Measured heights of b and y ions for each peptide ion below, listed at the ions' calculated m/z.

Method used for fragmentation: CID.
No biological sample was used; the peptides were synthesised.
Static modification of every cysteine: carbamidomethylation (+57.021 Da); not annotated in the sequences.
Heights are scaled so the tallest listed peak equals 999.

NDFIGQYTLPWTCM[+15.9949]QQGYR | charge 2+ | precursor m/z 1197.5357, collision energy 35
338.182 1 y2
377.146 12 b3
395.204 5 y3
490.230 11 b4
523.262 8 y4
547.251 2 b5
623.261 3 y9 2+
651.321 9 y5
671.787 6 y10 2+
675.310 12 b6
728.329 3 y11 2+
778.853 2 y12 2+
798.356 15 y6
838.373 31 b7
860.385 4 y13 2+
924.414 6 y14 2+
939.421 35 b8
952.925 27 y15 2+
958.387 53 y7
1052.505 172 b9
1059.435 91 y8
1140.514 5 y18 2+
1149.557 4 b10
1245.514 20 y9
1335.637 22 b11
1342.567 999 y10
1436.684 10 b12
1455.651 100 y11
1556.698 80 y12
1596.715 4 b13
1719.762 45 y13
1743.750 5 b14
1847.820 7 y14
1871.809 4 b15
1904.842 26 y15
1999.868 1 b16

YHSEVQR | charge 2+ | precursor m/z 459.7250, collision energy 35
175.119 42 y1
259.106 4 b4 2+
266.148 4 y4 2+
301.130 662 b2
303.178 68 y2
372.669 20 b6 2+
378.193 262 y6 2+
388.162 56 b3
402.246 294 y3
517.204 26 b4
531.289 99 y4
616.273 15 b5
618.321 999 y5
744.331 42 b6
755.379 36 y6

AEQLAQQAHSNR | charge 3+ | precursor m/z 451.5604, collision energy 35
145.085 1 y2 2+
175.119 4 y1
188.601 1 y3 2+
201.087 144 b2
257.130 9 y4 2+
289.162 4 y2
292.649 17 y5 2+
329.146 81 b3
356.678 31 y6 2+
376.194 28 y3
420.707 82 y7 2+
442.230 80 b4
456.226 40 y8 2+
489.244 2 b9 2+
512.768 267 y9 2+
513.253 246 y4
513.267 246 b5
576.797 999 y10 2+
584.290 22 y5
589.781 2 b11 2+
641.318 22 y11 2+
641.325 22 b6
712.349 19 y6
769.384 3 b7
840.407 3 y7
840.421 3 b8
911.444 2 y8
1064.512 1 b10